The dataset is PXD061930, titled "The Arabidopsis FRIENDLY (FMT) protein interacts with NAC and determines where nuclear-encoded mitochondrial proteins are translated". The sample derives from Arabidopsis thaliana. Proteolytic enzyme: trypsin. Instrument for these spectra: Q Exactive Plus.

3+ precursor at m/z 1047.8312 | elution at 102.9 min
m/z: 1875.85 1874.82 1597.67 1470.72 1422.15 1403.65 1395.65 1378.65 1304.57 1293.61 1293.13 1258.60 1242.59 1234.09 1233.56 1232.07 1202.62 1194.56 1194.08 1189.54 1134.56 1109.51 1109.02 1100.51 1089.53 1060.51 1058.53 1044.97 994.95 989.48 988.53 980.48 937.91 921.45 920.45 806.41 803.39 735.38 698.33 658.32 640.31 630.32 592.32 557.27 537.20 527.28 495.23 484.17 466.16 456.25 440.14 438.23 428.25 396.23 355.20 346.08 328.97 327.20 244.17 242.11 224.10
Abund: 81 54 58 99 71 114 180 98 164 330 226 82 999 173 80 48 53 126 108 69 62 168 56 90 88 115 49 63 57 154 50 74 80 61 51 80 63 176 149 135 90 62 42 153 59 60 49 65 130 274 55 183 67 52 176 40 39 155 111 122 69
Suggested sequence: MAPSGLTPGIQTLGGYSDHGGSHNAPSTFGAR 0.90
Modified residues: none
Molecular formula: C134H205N41O45S
Intensity explained: 54%
Precursor neutral mass: 3140.472 Da
Order not fixed by the main ion series: M1-A2, P3-L6, G9-I10, T12-L13, G14-D18, G20-H23, P26-R32
Fragment matches: 735.38 is y7, 806.41 is y8 +A, 920.45 is y9 +N, 1258.60 is y13, 1395.65 is y14 +H, 698.33 is y14++, 1874.82 is y19, 937.91 is y19++, 1044.97 is y21++ +TL, 1109.02 is y22++ +Q, 1194.08 is y24++ +GI, 1242.59 is y25++ +P, 1293.13 is y26++ +T, 980.48 is y30+++, 557.27 is b6, 658.32 is b7 +T, 1100.51 is y22-NH3++, 1233.56 is y25-H2O++, 1234.09 is y25-NH3++, 640.31 is b7-H2O, 630.32 is a7, 224.10 is internal PSG-H2O, 242.11 is internal PSG, 355.20 is internal PSGL, 396.23 is internal PGIQ, 456.25 is internal PSGLT